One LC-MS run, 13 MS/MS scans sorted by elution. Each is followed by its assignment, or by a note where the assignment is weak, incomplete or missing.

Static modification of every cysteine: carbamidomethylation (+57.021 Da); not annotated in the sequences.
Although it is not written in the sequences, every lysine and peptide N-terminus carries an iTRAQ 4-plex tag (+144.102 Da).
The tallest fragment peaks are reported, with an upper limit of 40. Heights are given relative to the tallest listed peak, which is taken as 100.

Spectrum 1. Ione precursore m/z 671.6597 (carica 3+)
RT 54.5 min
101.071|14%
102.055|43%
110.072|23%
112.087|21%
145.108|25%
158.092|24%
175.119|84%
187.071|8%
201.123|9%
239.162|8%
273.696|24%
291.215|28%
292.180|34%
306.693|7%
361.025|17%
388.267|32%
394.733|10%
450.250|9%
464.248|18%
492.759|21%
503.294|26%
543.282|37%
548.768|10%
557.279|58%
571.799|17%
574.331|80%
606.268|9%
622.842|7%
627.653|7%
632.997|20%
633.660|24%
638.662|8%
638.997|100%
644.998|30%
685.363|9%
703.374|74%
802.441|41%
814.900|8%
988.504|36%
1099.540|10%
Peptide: RRGS(ph)GSAEGEVEASQLR
Confidence: 90%
Other candidates: RRGSGS(ph)AEGEVEASQLR (5%)
These differ only in where the modification sits.
Chemical formula: C74[13C]3H134N28[15N]O32P
Monoisotopic mass: 2011.9558 Da
Taxon: Mus musculus
Observed mass: 2011.957 Da
What each peak is for the leading candidate: precursor-98^3 (638.997) | y_1 (175.119) | y_5 (574.331) | y_6 (703.374) | b_10-98^2 (557.279) | imm E (102.055) | y_7 (802.441) | y_9 (988.504) | b_4-98^2 (292.180) | y_4 (503.294) | tag ion (145.108) | y_1-17 (158.092) | imm R-17 (112.087) | b_9-98^2 (492.759) | b_8-98^2 (464.248) | imm Q (101.071) | y_10-18 (1099.540) | b_10^2 (606.268) | y_6-18 (685.363) | int EG (187.071)

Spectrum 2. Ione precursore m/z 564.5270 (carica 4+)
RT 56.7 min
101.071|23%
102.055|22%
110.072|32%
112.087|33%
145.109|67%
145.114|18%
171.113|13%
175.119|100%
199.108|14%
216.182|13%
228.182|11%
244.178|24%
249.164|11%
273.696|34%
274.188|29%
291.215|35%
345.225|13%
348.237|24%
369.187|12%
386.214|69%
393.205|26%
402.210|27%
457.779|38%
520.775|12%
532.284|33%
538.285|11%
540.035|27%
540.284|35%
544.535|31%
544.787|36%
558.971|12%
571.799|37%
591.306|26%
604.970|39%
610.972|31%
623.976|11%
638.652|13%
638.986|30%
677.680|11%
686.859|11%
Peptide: VTPTQSLRSEESRSS(ph)PNR
Confidence: 60%
Other candidates: VTPTQSLRSEESRS(ph)SPNR (10%); VTPTQSLRSEES(ph)RSSPNR (5%); something else (25%)
These differ only in where the modification sits.
Observed mass: 2254.079 Da
What each peak is for the leading candidate: y_1 (175.119) | y_3 (386.214) | tag ion (145.109) | precursor-98^4 M+1 (540.284) | imm R-17 (112.087) | precursor-98^4 (540.035) | y_7-98^2 (393.205) | b_1 (244.178) | imm Q (101.071) | imm E (102.055) | b_2 (345.225) | a_1 (216.182) | y_3-17 (369.187) | b_11^2 (686.859)

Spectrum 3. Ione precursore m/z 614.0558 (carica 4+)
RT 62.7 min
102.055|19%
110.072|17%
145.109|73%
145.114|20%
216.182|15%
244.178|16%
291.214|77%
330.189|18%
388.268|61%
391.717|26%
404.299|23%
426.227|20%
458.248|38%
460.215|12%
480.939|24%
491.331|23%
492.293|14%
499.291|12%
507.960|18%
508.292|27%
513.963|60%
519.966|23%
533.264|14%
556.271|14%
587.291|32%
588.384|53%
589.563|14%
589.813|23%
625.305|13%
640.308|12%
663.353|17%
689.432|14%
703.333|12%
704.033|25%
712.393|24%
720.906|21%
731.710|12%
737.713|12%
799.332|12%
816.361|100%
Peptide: ANQEGGDVPGTRRDS(ph)TPSLK
Confidence: 60%
Other candidates: ANQEGGDVPGTRRDST(ph)PSLK (20%); ANQEGGDVPGT(ph)RRDSTPSLK (20%)
These differ only in where the modification sits.
Taxon: Mus musculus
Observed mass: 2452.194 Da
What each peak is for the leading candidate: b_7 (816.361) | y_1 (291.214) | tag ion (145.109) | y_4 (588.384) | b_3 (458.248) | b_4 (587.291) | y_3 (491.331) | precursor-98^4 M+1 (589.813) | y_2 (404.299) | y_12-98^2 (720.906) | imm E (102.055) | b_2 (330.189) | b_14^3 (533.264) | precursor-98^4 (589.563) | y_5 (689.432) | b_7-17 (799.332)

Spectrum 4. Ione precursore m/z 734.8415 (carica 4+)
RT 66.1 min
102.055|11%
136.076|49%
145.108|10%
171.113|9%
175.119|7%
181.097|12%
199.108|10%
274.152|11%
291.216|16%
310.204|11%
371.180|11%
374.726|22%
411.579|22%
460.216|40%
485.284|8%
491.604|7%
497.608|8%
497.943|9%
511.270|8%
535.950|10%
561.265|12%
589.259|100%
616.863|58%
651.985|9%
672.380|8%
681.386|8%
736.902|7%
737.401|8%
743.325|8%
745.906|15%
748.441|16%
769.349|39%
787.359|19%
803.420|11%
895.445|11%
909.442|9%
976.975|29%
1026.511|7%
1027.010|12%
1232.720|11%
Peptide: EGEEPTVYS(ph)DDEEPKDETARK
Confidence: 99%
Chemical formula: C112[13C]9H191N29[15N]3O50P
Monoisotopic mass: 2935.3337 Da
Taxon: Mus musculus
Observed mass: 2935.337 Da
What each peak is: b_4 (589.259) | y_8^2 (616.863) | imm Y (136.076) | b_3 (460.216) | b_6-18 (769.349) | y_14-98^2 (976.975) | y_5^2 (374.726) | y_8^3 (411.579) | b_6 (787.359) | y_5 (748.441) | y_1 (291.216) | y_10^2 (745.906) | a_4 (561.265) | int PT-18 (181.097) | y_15-98^2 M+1 (1027.010) | y_11^2 (803.420) | y_8 (1232.720) | imm E (102.055) | y_13-98^2 (895.445) | b_1 (274.152) | y_4^2 (310.204) | y_11^3 (535.950) | int PT (199.108) | tag ion (145.108) | y_10^3 M+1 (497.943) | int PT-28 (171.113) | y_9^2 (681.386) | y_10^3 (497.608) | y_9-18^2 (672.380) | y_10-18^2 M+1 (737.401) | int PKD (485.284) | y_10-18^2 (736.902) | y_15-98^2 (1026.511)

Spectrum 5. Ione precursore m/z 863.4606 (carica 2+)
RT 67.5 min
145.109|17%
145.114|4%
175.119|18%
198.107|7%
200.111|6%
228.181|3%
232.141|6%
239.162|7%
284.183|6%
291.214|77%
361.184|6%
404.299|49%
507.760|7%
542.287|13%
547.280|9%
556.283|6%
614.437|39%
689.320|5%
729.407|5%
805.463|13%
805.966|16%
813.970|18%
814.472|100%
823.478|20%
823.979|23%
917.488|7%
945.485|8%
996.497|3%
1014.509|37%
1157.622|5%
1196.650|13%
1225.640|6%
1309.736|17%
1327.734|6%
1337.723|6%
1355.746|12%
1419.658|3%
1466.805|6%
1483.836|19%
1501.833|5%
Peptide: RVAGGSGSES(ph)PLLK
Confidence: 99%
Chemical formula: C65[13C]6H125N20[15N]2O25P
Monoisotopic mass: 1724.9066 Da
Taxon: Mus musculus
Observed mass: 1724.907 Da
What each peak is: precursor-98^2 (814.472) | y_1 (291.214) | y_2 (404.299) | y_4 (614.437) | b_10-98 (1014.509) | tag ion (145.109) | b_9 (945.485) | b_10-98^2 (507.760) | a_9 (917.488) | b_13-98 (1337.723) | y_13-98 (1327.734) | b_11-98^2 (556.283) | y_11-98 (1157.622) | b_7 (729.407)

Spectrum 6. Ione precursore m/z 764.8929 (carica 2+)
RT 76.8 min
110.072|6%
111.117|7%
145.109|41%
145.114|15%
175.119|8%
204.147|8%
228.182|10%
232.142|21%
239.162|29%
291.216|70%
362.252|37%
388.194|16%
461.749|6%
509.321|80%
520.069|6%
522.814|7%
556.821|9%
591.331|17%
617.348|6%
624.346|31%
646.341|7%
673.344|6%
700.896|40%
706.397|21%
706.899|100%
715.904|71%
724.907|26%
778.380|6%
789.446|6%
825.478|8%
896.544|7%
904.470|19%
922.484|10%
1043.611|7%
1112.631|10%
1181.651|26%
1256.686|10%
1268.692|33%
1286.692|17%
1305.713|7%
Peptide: SSS(ph)FKDFAK
Confidence: 95%
Other candidates: SS(ph)SFKDFAK (5%)
These differ only in where the modification sits.
Chemical formula: C58[13C]9H106N14[15N]3O21P
Monoisotopic mass: 1527.7700 Da
Taxon: Mus musculus
Observed mass: 1527.771 Da
What each peak is for the leading candidate: y_3 (509.321) | precursor-98^2 (715.904) | y_1 (291.216) | tag ion (145.109) | y_2 (362.252) | y_4 (624.346) | b_1 (232.142) | b_3-98 (388.194) | b_6-98 (922.484) | y_7-98 (1112.631) | y_7-98^2 (556.821) | a_1 (204.147) | y_5 (896.544) | y_6 (1043.611) | b_6-98^2 (461.749)

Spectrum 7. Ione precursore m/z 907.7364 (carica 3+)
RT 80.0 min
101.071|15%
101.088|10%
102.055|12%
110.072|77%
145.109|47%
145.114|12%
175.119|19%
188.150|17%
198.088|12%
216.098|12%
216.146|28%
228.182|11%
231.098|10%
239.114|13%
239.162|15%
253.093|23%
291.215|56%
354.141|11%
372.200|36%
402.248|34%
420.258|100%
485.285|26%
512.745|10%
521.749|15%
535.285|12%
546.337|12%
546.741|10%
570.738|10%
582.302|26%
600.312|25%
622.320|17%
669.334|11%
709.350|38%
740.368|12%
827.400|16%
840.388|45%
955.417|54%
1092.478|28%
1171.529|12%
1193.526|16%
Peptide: ASS(ph)IDSASNTELQTHDMSSDEK
Confidence: 70%
Other candidates: AS(ph)SIDSASNTELQTHDMSSDEK (30%)
These differ only in where the modification sits.
Taxon: Mus musculus
Observed mass: 2720.187 Da
What each peak is for the leading candidate: y_2 (420.258) | imm H (110.072) | y_1 (291.215) | y_7 (955.417) | tag ion (145.109) | y_6 (840.388) | y_5 (709.350) | b_3-98 (372.200) | y_2-18 (402.248) | b_1 (216.146) | y_8 (1092.478) | b_4-98 (485.285) | b_5-98 (600.312) | int HD (253.093) | a_1 (188.150) | y_4 (622.320) | y_9 (1193.526) | imm Q (101.071) | int TH (239.114) | y_3 (535.285) | int NT-18 (198.088) | int NT (216.098) | imm E (102.055) | int THD (354.141) | y_8^2 (546.741) | int TE (231.098)

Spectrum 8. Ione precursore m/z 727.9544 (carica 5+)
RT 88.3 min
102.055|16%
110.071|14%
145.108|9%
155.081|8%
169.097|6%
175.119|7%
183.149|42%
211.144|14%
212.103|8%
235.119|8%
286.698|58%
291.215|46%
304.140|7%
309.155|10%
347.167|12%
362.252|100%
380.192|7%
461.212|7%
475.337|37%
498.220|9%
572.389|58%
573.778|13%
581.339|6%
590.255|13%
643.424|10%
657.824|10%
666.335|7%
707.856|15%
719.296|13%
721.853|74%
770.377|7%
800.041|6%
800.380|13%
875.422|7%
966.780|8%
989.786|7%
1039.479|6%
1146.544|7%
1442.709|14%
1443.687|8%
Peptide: SDNEETLGRPAQPPNAGESPHS(ph)PGVEDAPIAK
Confidence: 50%
Other candidates: SDNEETLGRPAQPPNAGES(ph)PHSPGVEDAPIAK (40%)
These differ only in where the modification sits.
Taxon: Mus musculus
Observed mass: 3634.736 Da
What each peak is for the leading candidate: y_2 (362.252) | b_12^2 (721.853) | y_4 (572.389) | y_4^2 (286.698) | y_1 (291.215) | int PI-28 (183.149) | y_3 (475.337) | imm E (102.055) | imm H (110.071) | b_12 (1442.709) | int PI (211.144) | b_9^2 (573.778) | b_4 (590.255) | b_5 (719.296) | b_2 (347.167) | int PPN (309.155) | b_11^2 (657.824) | y_5 (643.424) | tag ion (145.108) | int PGVED (498.220) | int PH (235.119) | int PN (212.103) | int PG (155.081) | b_3 (461.212) | int PPNA (380.192) | b_13^2 (770.377) | b_9 (1146.544) | int PA (169.097) | b_19-17^2 (1039.479)

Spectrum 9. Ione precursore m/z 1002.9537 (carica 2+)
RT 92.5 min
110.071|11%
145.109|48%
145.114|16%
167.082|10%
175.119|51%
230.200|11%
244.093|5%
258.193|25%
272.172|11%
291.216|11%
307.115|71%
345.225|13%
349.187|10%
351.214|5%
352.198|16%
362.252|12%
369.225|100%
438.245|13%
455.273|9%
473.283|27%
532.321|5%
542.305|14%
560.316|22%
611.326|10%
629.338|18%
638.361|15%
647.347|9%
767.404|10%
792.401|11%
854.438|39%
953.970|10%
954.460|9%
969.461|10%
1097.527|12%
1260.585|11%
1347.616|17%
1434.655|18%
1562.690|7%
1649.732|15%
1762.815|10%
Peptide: LSQSSYQDSESLS(ph)PPR
Confidence: 98%
Chemical formula: C78[13C]3H130N22[15N]O34P
Monoisotopic mass: 2003.8959 Da
Taxon: Mus musculus
Observed mass: 2003.893 Da
What each peak is: y_3 (369.225) | y_1 (175.119) | tag ion (145.109) | y_8-98 (854.438) | b_3 (473.283) | b_1 (258.193) | b_4 (560.316) | y_13-98 (1434.655) | b_5-18 (629.338) | y_12-98 (1347.616) | y_3-17 (352.198) | y_15-98 (1649.732) | y_6-98 (638.361) | b_4-18 (542.305) | b_2 (345.225) | y_4-98 (438.245) | y_10-98 (1097.527) | y_2 (272.172) | y_11-98 (1260.585) | a_1 (230.200) | b_6-18 (792.401) | y_9-98 (969.461) | precursor-98^2 (953.970) | y_7-98 (767.404) | b_3-18 (455.273) | b_5 (647.347) | int QD (244.093) | y_3-18 (351.214) | a_4 (532.321)

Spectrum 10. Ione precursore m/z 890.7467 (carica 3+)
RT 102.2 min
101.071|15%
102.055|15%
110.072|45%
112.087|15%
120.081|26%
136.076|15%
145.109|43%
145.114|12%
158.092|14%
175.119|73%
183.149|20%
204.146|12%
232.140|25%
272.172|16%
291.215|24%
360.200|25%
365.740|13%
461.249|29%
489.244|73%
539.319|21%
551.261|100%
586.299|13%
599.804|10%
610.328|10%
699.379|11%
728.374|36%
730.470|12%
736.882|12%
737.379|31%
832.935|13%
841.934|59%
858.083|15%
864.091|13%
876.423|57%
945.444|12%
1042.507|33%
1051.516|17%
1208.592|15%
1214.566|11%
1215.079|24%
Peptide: SQEPISSEDSVAPRS(ph)PLDMASSR
Confidence: 90%
Chemical formula: C103[13C]3H177N31[15N]O44PS
Monoisotopic mass: 2669.2126 Da
Taxon: Mus musculus
Observed mass: 2669.218 Da
What each peak is: y_5 (551.261) | b_3 (489.244) | y_1 (175.119) | y_8 (876.423) | tag ion (145.109) | y_14-98^2 (728.374) | y_20-98^2 (1042.507) | a_3 (461.249) | b_1 (232.140) | b_2 (360.200) | imm R-17 (112.087) | precursor-98^3 (858.083) | imm E (102.055) | imm Q (101.071) | y_1-17 (158.092) | b_4 (586.299) | a_1 (204.146) | y_9-98 (945.444) | b_5 (699.379) | y_11-98^2 (599.804)

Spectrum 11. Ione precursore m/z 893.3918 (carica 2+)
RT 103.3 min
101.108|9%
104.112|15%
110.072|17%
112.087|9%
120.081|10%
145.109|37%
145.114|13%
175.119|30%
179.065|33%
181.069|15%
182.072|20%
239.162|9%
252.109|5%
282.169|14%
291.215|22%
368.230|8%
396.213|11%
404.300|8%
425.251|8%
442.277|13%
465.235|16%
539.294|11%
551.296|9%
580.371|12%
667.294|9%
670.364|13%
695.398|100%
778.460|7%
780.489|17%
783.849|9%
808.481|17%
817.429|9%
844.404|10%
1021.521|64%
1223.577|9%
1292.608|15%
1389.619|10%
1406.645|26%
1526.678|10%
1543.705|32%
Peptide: HNS(ph)SDGFFNNGPLR
Confidence: 98%
Chemical formula: C71[13C]3H109N23[15N]O26P
Monoisotopic mass: 1784.7753 Da
Taxon: Mus musculus
Observed mass: 1784.769 Da
What each peak is: y_9 (1021.521) | tag ion (145.109) | y_1 (175.119) | y_13-98 (1406.645) | imm H (110.072) | b_3-98 (465.235) | y_12-98 (1292.608) | b_1 (282.169) | y_6 (670.364) | y_4 (442.277) | y_5-17 (539.294) | b_2 (396.213) | imm F (120.081) | precursor-98^2 (844.404) | b_5-98 (667.294) | imm R-17 (112.087) | y_11 (1223.577) | y_7 (817.429) | y_3-17 (368.230) | y_4-17 (425.251)

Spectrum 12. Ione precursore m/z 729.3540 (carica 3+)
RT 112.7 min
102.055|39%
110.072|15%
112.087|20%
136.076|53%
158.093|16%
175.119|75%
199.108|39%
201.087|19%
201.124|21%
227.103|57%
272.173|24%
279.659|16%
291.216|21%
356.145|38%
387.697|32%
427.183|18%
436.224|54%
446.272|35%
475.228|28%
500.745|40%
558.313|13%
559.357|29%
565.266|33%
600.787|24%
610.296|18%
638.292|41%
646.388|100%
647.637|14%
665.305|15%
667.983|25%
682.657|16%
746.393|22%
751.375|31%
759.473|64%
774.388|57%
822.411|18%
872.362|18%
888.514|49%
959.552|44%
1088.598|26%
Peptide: S(ph)RSTSEPEEAELSLSLAR
Confidence: 40%
Other candidates: SRST(ph)SEPEEAELSLSLAR (30%); SRS(ph)TSEPEEAELSLSLAR (25%)
These differ only in where the modification sits.
Taxon: Mus musculus
Observed mass: 2185.040 Da
What each peak is for the leading candidate: y_6 (646.388) | y_1 (175.119) | y_7 (759.473) | b_6-98 (774.388) | int EP (227.103) | b_7-98^2 (436.224) | y_8 (888.514) | y_9 (959.552) | b_8-98^2 (500.745) | int EP-28 (199.108) | imm E (102.055) | int EPE (356.145) | y_4 (446.272) | b_9-98^2 (565.266) | b_6-98^2 (387.697) | y_5 (559.357) | y_10 (1088.598) | b_10-98^2 (600.787) | int LS (201.124) | imm R-17 (112.087) | int EA (201.087) | b_6 (872.362) | int PEEA (427.183) | y_1-17 (158.093) | b_4-98^2 (279.659) | b_11-98^2 (665.305) | b_4-98 (558.313)

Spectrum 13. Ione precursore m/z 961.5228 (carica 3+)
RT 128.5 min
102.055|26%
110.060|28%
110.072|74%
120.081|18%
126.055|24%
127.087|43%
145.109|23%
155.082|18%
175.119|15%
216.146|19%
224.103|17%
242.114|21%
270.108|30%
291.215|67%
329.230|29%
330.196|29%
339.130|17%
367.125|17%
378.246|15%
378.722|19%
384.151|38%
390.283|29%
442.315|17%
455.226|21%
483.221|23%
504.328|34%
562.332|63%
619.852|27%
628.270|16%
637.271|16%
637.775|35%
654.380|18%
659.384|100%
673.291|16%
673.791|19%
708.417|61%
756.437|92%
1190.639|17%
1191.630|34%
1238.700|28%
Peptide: AILS(ph)EQNRISPPPSVVLTPPPSSK
Confidence: 50%
Other candidates: AILSEQNRIS(ph)PPPSVVLTPPPSSK (35%); something else (15%)
These differ only in where the modification sits.
Taxon: Mus musculus
Observed mass: 2881.547 Da
What each peak is for the leading candidate: y_5 (659.384) | y_6 (756.437) | y_1 (291.215) | y_4 (562.332) | b_2 (329.230) | y_5^2 (330.196) | b_10-98 (1238.700) | b_10-98^2 (619.852) | imm E (102.055) | tag ion (145.109) | y_6^2 (378.722) | b_1 (216.146) | b_3 (442.315) | y_2 (378.246)

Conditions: Taxonomy: Mus musculus. The study asks how type I interferon (IFN-α) changes protein phosphorylation in the brain. Primary mouse microglia and astrocytes were treated with IFN-α for 0, 5, 15 and 30 min, and cerebella of transgenic GIFN39 mice with brain-targeted IFN-α production were compared with wild-type mice. Conditions were multiplexed with isobaric labels, and peptides were split into phospho-enriched and non-phosphorylated populations with HILIC fractionation. The sample: material: primary astrocytes; extract: singly phosphorylated peptides; fraction: 2. enzyme=trypsin. The instrument used was Q Exactive.